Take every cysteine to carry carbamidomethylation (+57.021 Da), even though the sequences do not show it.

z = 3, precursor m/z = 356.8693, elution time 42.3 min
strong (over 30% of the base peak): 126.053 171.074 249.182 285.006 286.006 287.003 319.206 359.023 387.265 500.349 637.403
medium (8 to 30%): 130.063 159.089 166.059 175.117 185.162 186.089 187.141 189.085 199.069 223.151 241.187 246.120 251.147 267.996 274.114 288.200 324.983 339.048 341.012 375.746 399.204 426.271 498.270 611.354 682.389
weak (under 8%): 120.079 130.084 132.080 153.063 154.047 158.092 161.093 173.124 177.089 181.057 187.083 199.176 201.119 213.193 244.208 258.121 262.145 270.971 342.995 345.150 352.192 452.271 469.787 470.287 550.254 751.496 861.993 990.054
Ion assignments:
  682.389 y6
  175.117 y1
  611.354 y5
  498.270 y4
  399.204 y3
  159.089 imm W
  173.124 a2
  262.145 y2
  158.092 y1-NH3
  201.119 b2
Best candidate: LSWALVHSR
P(correct): 0.90
Close rivals: none close
Molecular formula: C49H77N15O12

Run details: Taxon: Arabidopsis thaliana. Digestion of the proteins employed trypsin. Measured on Orbitrap Exploris 480 (HCD).